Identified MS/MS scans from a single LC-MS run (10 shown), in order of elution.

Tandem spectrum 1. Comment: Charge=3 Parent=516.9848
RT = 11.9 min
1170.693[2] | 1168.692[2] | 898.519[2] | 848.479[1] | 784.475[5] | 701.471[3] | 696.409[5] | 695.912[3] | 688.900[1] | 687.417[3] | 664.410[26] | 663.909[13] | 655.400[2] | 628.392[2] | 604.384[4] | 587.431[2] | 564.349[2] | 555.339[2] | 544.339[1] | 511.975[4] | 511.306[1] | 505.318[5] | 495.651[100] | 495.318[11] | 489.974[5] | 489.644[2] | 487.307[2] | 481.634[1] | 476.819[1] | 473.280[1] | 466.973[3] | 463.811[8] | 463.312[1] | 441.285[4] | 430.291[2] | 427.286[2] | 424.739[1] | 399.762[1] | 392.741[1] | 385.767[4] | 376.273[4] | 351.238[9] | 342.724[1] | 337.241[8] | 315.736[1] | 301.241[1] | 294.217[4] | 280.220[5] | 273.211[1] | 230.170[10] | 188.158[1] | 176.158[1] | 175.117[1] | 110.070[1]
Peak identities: 376.273 -> y1, 505.318 -> y2, 604.384 -> y3, 848.479 -> y5, 424.739 -> y5²⁺, 587.431 -> b1, 294.217 -> b1²⁺, 701.471 -> b2, 351.238 -> b2²⁺, 399.762 -> b3²⁺, 473.280 -> b4²⁺, 487.307 -> y2-H2O, 687.417 -> y4-CH4SO, 784.475 -> y5-CH4SO, 392.741 -> y5-CH4SO²⁺, 898.519 -> y6-CH4SO, 342.724 -> b2-NH3²⁺, 495.651 -> parent-CH4SO³⁺, 511.306 -> parent-NH3³⁺, 230.170 -> whole tag
Possible peptides: {"(tmt)-K(tmt)NPM(ox)VEK(tmt)": "90%"}
Modifications: a TMT 6/10/11-plex tag on the N-terminus, a TMT 6/10/11-plex tag on K1, oxidation on M4 and a TMT 6/10/11-plex tag on K7
Cleavages seen: 6 of 6

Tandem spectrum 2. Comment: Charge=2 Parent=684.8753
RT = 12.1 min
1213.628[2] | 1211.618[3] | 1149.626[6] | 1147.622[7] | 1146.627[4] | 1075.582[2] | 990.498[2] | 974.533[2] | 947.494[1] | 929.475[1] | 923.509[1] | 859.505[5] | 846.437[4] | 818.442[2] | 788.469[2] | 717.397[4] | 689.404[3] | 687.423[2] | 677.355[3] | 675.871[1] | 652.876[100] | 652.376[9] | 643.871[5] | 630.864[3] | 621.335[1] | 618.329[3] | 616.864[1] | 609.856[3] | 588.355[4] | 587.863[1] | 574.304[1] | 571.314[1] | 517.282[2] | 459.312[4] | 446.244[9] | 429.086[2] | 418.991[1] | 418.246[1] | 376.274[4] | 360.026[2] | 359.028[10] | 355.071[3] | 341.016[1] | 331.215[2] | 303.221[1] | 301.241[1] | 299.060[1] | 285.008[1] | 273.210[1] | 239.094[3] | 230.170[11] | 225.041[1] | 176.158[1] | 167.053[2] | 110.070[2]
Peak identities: 376.274 -> y1, 923.509 -> y6, 331.215 -> b1, 446.244 -> b2, 517.282 -> b3, 618.329 -> b4, 717.397 -> b5, 846.437 -> b6, 459.312 -> y2-CH4SO, 588.355 -> y3-CH4SO, 687.423 -> y4-CH4SO, 788.469 -> y5-CH4SO, 859.505 -> y6-CH4SO, 974.533 -> y7-CH4SO, 929.475 -> b7-CH4SO, 303.221 -> a1, 418.246 -> a2, 689.404 -> a5, 818.442 -> a6, 652.876 -> parent-CH4SO²⁺, 675.871 -> parent-H2O²⁺, 230.170 -> whole tag
Possible peptides: {"(tmt)-TDATVEM(ox)K(tmt)": "90%"}
Modifications: a TMT 6/10/11-plex tag on the N-terminus, oxidation on M7 and a TMT 6/10/11-plex tag on K8
Cleavages seen: 7 of 7
From protein: Drebrin (DBN1, P18302)

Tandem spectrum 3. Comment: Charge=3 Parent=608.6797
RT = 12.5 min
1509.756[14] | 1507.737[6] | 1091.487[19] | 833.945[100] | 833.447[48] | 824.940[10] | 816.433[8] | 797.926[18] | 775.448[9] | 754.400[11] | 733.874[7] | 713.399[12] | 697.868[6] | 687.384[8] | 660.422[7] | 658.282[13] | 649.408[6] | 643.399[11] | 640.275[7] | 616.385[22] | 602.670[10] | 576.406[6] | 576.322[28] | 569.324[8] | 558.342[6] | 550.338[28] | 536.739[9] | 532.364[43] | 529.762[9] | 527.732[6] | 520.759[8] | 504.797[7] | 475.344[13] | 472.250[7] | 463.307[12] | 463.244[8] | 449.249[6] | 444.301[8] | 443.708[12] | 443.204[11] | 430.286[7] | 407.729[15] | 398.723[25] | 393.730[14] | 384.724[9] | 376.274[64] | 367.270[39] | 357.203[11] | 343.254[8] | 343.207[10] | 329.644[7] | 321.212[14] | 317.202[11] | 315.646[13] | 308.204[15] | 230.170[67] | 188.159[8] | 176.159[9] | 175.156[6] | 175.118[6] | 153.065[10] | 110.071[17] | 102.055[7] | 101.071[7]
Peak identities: 376.274 -> y1, 367.270 -> y2²⁺, 504.797 -> y4²⁺, 569.324 -> y5²⁺, 697.868 -> y7²⁺, 754.400 -> y8²⁺, 317.202 -> b1, 430.286 -> b2, 558.342 -> b3, 687.384 -> b4, 816.433 -> b5, 1091.487 -> b7, 602.670 -> parent-H2O³⁺, 101.071 -> imm Q, 102.055 -> imm E, 230.170 -> whole tag
Possible peptides: {"(tmt)-SLQEEC(cam)DK(tmt)K(tmt)": "90%"}
Modifications: a TMT 6/10/11-plex tag on the N-terminus, carbamidomethylation on C6, a TMT 6/10/11-plex tag on K8 and a TMT 6/10/11-plex tag on K9
Cleavages seen: 7 of 8
From protein: Mediator of RNA polymerase II transcription subunit 22 (MED22, Q800L3)

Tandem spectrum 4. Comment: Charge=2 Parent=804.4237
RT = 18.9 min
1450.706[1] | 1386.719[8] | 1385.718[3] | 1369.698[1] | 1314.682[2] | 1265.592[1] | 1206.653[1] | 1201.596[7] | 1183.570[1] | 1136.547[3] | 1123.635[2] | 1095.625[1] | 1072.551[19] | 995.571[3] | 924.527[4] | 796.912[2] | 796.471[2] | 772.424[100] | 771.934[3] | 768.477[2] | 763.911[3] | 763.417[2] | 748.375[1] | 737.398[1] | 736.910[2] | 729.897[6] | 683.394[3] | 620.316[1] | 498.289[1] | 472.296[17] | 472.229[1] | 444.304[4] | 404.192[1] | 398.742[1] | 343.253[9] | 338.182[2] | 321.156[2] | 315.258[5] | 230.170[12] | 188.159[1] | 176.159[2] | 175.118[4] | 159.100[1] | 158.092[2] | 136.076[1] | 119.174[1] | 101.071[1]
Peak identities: 175.118 -> y1, 338.182 -> y2, 1136.547 -> y9, 1265.592 -> y10, 343.253 -> b1, 472.296 -> b2, 683.394 -> b4, 796.471 -> b5, 924.527 -> b6, 995.571 -> b7, 1123.635 -> b8, 158.092 -> y1-NH3, 321.156 -> y2-NH3, 620.316 -> y5-CH4SO, 748.375 -> y6-CH4SO, 1072.551 -> y9-CH4SO, 1201.596 -> y10-CH4SO, 315.258 -> a1, 444.304 -> a2, 768.477 -> a5, 772.424 -> parent-CH4SO²⁺, 101.071 -> imm Q, 136.076 -> imm Y, 230.170 -> whole tag
Possible peptides: {"(tmt)-LEPNLQAQM(ox)YR": "99%"}
Modifications: a TMT 6/10/11-plex tag on the N-terminus and oxidation on M9
Cleavages seen: 9 of 10

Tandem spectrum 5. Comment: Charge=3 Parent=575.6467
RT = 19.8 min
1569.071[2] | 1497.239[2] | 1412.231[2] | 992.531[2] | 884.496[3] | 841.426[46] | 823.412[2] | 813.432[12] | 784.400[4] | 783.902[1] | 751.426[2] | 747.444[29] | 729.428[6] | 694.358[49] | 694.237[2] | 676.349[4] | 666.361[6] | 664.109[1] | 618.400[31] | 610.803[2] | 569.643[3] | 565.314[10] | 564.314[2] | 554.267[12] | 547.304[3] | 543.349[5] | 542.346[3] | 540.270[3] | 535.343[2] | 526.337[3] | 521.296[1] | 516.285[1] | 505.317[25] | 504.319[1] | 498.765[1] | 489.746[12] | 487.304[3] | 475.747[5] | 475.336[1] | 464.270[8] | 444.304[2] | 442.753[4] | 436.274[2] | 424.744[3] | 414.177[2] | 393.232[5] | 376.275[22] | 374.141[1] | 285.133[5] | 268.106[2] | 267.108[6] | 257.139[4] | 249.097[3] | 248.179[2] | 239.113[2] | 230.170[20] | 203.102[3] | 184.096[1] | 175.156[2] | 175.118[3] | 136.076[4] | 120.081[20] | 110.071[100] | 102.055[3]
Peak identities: 376.275 -> y1, 505.317 -> y2, 618.400 -> y3, 747.444 -> y4, 884.496 -> y5, 442.753 -> y5²⁺, 516.285 -> y6²⁺, 393.232 -> b1, 464.270 -> b2, 565.314 -> b3, 694.358 -> b4, 841.426 -> b5, 489.746 -> b6²⁺, 554.267 -> b7²⁺, 610.803 -> b8²⁺, 487.304 -> y2-H2O, 729.428 -> y4-H2O, 547.304 -> b3-H2O, 676.349 -> b4-H2O, 823.412 -> b5-H2O, 436.274 -> a2, 666.361 -> a4, 813.432 -> a5, 569.643 -> parent-H2O³⁺, 239.113 -> int. HE-CO, 249.097 -> int. HE-H2O, 257.139 -> int. FH-CO, 267.108 -> int. HE, 285.133 -> int. FH, 414.177 -> int. EFH, 102.055 -> imm E, 110.071 -> imm H, 120.081 -> imm F, 136.076 -> imm Y, 230.170 -> whole tag
Possible peptides: {"(tmt)-YATEFHELEK(tmt)": "99%"}
Modifications: a TMT 6/10/11-plex tag on the N-terminus and a TMT 6/10/11-plex tag on K10
Cleavages seen: 9 of 9

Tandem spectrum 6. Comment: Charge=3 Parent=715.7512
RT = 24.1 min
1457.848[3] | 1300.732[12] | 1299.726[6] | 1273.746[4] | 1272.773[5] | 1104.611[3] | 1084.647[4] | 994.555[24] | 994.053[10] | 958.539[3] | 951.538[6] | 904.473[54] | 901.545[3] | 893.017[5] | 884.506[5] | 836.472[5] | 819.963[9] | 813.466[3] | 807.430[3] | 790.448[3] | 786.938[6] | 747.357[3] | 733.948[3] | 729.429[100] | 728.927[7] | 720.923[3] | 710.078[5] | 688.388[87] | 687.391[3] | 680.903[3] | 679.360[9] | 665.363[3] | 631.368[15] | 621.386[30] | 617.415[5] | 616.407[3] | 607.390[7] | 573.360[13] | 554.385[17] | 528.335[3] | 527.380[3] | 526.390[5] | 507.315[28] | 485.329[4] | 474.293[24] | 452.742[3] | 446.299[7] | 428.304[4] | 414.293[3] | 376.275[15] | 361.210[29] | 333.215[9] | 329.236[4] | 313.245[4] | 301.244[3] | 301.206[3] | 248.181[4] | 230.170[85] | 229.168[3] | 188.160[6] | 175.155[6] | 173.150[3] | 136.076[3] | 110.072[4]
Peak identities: 376.275 -> y1, 507.315 -> y2, 679.360 -> y4, 904.473 -> y6, 452.742 -> y6²⁺, 631.368 -> y7²⁺, 680.903 -> y8²⁺, 1457.848 -> y9, 729.429 -> y9²⁺, 786.938 -> y10²⁺, 836.472 -> y11²⁺, 893.017 -> y12²⁺, 361.210 -> b1, 474.293 -> b2, 573.360 -> b3, 688.388 -> b4, 884.506 -> b6, 621.386 -> b7²⁺, 733.948 -> b9²⁺, 819.963 -> b11²⁺, 720.923 -> y9-NH3²⁺, 333.215 -> a1, 446.299 -> a2, 710.078 -> parent-NH3³⁺, 554.385 -> int. PVK(tmt), 230.170 -> whole tag
Possible peptides: {"(tmt)-MIVDPVK(tmt)PQGDMK(tmt)": "99%"}
Modifications: a TMT 6/10/11-plex tag on the N-terminus, a TMT 6/10/11-plex tag on K7 and a TMT 6/10/11-plex tag on K13
Cleavages seen: 10 of 12

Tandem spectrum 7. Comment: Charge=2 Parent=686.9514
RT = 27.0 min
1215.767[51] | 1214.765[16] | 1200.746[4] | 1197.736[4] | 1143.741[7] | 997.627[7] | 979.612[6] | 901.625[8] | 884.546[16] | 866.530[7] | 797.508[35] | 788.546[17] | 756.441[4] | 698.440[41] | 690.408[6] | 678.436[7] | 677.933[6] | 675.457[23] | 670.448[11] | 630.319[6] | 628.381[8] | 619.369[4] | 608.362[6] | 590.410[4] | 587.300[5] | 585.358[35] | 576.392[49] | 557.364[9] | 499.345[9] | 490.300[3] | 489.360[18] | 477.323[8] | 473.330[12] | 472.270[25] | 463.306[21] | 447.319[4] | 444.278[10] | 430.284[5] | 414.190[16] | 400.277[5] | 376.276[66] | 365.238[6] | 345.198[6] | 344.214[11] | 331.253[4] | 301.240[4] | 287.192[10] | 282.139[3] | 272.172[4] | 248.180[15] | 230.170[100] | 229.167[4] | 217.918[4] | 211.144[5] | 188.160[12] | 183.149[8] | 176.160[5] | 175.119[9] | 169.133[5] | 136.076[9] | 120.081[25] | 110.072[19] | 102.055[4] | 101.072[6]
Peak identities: 376.276 -> y1, 489.360 -> y2, 576.392 -> y3, 675.457 -> y4, 788.546 -> y5, 901.625 -> y6, 287.192 -> b1, 344.214 -> b2, 472.270 -> b3, 585.358 -> b4, 698.440 -> b5, 797.508 -> b6, 884.546 -> b7, 997.627 -> b8, 866.530 -> b7-H2O, 979.612 -> b8-H2O, 444.278 -> a3, 557.364 -> a4, 670.448 -> a5, 678.436 -> parent-NH3²⁺, 101.072 -> imm Q, 230.170 -> whole tag
Possible peptides: {"(tmt)-GGQLLVSLK(tmt)": "99%"}
Modifications: a TMT 6/10/11-plex tag on the N-terminus and a TMT 6/10/11-plex tag on K9
Cleavages seen: 8 of 8
From protein: U3 small nucleolar RNA-associated protein 15 homolog (UTP15, Q5F3D7)

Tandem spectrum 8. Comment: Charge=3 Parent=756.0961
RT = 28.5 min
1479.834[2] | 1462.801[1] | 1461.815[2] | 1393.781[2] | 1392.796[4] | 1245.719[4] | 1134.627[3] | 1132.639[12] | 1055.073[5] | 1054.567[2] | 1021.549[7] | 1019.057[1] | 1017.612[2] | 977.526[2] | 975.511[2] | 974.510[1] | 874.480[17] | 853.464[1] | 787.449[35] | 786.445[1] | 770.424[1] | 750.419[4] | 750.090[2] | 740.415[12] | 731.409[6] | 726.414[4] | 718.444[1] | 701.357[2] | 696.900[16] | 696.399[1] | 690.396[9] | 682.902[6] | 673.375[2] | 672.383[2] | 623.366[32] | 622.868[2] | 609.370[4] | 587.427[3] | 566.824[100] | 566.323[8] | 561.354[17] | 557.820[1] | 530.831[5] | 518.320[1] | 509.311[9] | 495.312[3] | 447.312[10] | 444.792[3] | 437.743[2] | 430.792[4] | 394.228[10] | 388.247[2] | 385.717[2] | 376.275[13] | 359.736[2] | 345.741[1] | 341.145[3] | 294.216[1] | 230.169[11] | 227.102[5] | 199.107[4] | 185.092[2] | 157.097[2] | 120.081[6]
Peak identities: 376.275 -> y1, 447.312 -> y2, 561.354 -> y3, 690.396 -> y4, 787.449 -> y5, 394.228 -> y5²⁺, 874.480 -> y6, 437.743 -> y6²⁺, 1021.549 -> y7, 1134.627 -> y8, 587.427 -> b1, 294.216 -> b1²⁺, 359.736 -> b2²⁺, 388.247 -> b3²⁺, 444.792 -> b4²⁺, 1017.612 -> b5, 509.311 -> b5²⁺, 1132.639 -> b6, 566.824 -> b6²⁺, 1245.719 -> b7, 623.366 -> b7²⁺, 1392.796 -> b8, 696.900 -> b8²⁺, 1479.834 -> b9, 740.415 -> b9²⁺, 853.464 -> b11²⁺, 672.383 -> y4-H2O, 673.375 -> y4-NH3, 770.424 -> y5-NH3, 385.717 -> y5-NH3²⁺, 557.820 -> b6-H2O²⁺, 1461.815 -> b9-H2O, 1462.801 -> b9-NH3, 731.409 -> b9-H2O²⁺, 750.090 -> parent-H2O³⁺, 750.419 -> parent-NH3³⁺, 157.097 -> int. SP-CO, 185.092 -> int. SP, 199.107 -> int. PE-CO, 227.102 -> int. PE, 341.145 -> int. PEN, 120.081 -> imm F, 230.169 -> whole tag
Possible peptides: {"(tmt)-K(tmt)MGLEDLFSPENAK(tmt)": "99%"}
Modifications: a TMT 6/10/11-plex tag on the N-terminus, a TMT 6/10/11-plex tag on K1 and a TMT 6/10/11-plex tag on K14
Cleavages seen: 13 of 13

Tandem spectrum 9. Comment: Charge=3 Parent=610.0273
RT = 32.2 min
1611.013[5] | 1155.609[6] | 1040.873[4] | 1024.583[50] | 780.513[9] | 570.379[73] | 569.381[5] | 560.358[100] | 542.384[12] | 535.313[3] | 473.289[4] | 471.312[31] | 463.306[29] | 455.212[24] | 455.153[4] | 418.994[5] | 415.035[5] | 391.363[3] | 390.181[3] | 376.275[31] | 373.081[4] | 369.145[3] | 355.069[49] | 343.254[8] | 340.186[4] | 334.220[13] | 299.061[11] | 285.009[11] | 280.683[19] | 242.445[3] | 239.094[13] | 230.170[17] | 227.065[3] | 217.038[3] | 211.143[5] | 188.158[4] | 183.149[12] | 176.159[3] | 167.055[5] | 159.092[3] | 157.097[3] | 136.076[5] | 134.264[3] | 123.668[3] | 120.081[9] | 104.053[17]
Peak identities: 376.275 -> y1, 463.306 -> y2, 560.358 -> y3, 280.683 -> y3²⁺, 343.254 -> b1, 471.312 -> b2, 570.379 -> b3, 780.513 -> b5, 1024.583 -> b7, 542.384 -> a3, 183.149 -> int. PI-CO, 211.143 -> int. PI, 340.186 -> int. PIE, 455.212 -> int. PIED, 104.053 -> imm M, 230.170 -> whole tag
Possible peptides: {"(tmt)-IQVPIEDMLPSK(tmt)": "99%"}
Modifications: a TMT 6/10/11-plex tag on the N-terminus and a TMT 6/10/11-plex tag on K12
Cleavages seen: 8 of 11
From protein: Nuclear receptor coactivator 7 (NCOA7, Q5ZMS4)

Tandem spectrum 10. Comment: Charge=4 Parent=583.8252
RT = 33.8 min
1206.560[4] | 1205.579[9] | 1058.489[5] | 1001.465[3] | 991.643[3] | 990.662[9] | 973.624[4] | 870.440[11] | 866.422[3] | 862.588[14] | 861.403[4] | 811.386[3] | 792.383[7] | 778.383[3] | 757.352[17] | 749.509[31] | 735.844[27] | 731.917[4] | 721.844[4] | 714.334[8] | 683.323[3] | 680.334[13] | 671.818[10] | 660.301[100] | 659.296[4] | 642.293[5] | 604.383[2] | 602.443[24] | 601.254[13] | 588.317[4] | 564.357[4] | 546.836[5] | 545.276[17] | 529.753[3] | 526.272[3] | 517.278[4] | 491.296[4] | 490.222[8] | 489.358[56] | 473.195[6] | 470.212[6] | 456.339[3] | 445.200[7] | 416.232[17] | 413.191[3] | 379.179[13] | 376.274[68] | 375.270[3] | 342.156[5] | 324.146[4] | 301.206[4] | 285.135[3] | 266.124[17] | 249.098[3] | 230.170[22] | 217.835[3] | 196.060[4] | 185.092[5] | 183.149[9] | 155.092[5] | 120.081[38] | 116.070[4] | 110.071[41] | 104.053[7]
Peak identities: 376.274 -> y1, 489.358 -> y2, 602.443 -> y3, 749.509 -> y4, 862.588 -> y5, 990.662 -> y6, 564.357 -> y7²⁺, 731.917 -> y10²⁺, 301.206 -> b1, 416.232 -> b2, 545.276 -> b3, 660.301 -> b4, 757.352 -> b5, 870.440 -> b6, 1001.465 -> b7, 1058.489 -> b8, 1205.579 -> b9, 671.818 -> b10²⁺, 735.844 -> b11²⁺, 792.383 -> b12²⁺, 973.624 -> y6-NH3, 642.293 -> b4-H2O, 517.278 -> a3, 266.124 -> int. HQ, 285.135 -> int. FH, 342.156 -> int. GFH, 413.191 -> int. FHQ, 470.212 -> int. GFHQ, 473.195 -> int. MGFH, 526.272 -> int. FHQI, 104.053 -> imm M, 110.071 -> imm H, 120.081 -> imm F, 230.170 -> whole tag
Possible peptides: {"(tmt)-ADEDPIMGFHQIFLLK(tmt)": "99%"}
Modifications: a TMT 6/10/11-plex tag on the N-terminus and a TMT 6/10/11-plex tag on K16
Cleavages seen: 15 of 15

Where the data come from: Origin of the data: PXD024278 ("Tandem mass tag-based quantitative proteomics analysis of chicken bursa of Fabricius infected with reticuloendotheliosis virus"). Organism of origin: Gallus gallus. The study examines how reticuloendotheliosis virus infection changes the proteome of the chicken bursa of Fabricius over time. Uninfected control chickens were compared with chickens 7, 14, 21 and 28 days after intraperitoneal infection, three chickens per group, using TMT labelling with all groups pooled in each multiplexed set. Conditions of this sample: strain: specific-pathogen-free chicken; material: bursa of Fabricius; fraction: 5. For digestion, trypsin was used. The spectra come from Q Exactive Plus, and fragmentation was by HCD.